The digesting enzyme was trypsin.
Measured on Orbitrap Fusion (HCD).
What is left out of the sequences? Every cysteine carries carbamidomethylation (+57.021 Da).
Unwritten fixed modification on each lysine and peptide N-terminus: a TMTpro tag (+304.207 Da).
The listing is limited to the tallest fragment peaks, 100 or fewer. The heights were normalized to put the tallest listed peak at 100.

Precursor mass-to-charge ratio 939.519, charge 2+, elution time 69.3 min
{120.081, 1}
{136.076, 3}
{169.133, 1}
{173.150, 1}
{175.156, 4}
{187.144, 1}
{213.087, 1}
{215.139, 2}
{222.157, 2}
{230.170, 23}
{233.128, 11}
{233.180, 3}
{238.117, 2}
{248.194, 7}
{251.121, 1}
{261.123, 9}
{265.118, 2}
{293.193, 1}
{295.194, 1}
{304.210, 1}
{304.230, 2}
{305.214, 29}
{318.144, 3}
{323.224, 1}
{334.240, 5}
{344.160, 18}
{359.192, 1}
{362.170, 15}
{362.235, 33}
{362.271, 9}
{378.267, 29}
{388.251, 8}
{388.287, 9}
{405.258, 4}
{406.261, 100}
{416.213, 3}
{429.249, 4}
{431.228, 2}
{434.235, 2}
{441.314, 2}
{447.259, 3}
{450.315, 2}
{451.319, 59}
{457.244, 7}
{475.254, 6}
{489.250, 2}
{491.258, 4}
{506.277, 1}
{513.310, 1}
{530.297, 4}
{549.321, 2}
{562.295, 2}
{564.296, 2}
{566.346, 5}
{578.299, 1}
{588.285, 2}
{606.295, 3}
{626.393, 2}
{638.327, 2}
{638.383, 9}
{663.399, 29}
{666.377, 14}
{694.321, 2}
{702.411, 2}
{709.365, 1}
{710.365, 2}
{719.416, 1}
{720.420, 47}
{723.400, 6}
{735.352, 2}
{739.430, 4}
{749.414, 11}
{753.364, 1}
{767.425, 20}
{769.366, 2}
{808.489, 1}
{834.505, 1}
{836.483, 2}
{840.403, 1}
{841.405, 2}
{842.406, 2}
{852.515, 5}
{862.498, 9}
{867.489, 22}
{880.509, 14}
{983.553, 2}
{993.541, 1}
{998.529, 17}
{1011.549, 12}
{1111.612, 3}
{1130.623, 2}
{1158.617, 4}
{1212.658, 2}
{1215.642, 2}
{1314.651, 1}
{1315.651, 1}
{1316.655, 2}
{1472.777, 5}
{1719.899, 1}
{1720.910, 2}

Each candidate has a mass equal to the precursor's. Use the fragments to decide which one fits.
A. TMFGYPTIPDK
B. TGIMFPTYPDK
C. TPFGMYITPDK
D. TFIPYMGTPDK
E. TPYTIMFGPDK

Which one? E, TPYTIMFGPDK. Matching b and y ions: 6 for A, 6 for B, 6 for C, 6 for D and 16 for E.

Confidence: near certain
Assignments: immonium F at 120.081, immonium Y at 136.076, TI-CO internal at 187.144, PD internal at 213.087, TI internal at 215.139, PY-CO internal at 233.128, PY internal at 261.123, YT internal at 265.118, tag ion at 305.214, PYT-H2O internal at 344.160, PYT internal at 362.170, a1+ at 378.267, b1+ at 406.261, y1+ at 451.319, PYTI internal at 475.254, y6-NH3++ at 491.258, y2-NH3+ at 549.321, y2+ at 566.346, PYTIM internal at 606.295, a3+ at 638.383, y3+ at 663.399, b3+ at 666.377, y4-H2O+ at 702.411, y4+ at 720.420, a4+ at 739.430, b4-H2O+ at 749.414, PYTIMF internal at 753.364, b4+ at 767.425, a5+ at 852.515, b5-H2O+ at 862.498, y5+ at 867.489, b5+ at 880.509, a6+ at 983.553, b6-H2O+ at 993.541, y6+ at 998.529, b6+ at 1011.549, y7+ at 1111.612, a7+ at 1130.623, b7+ at 1158.617, y8+ at 1212.658, b8+ at 1215.642, y10+ at 1472.777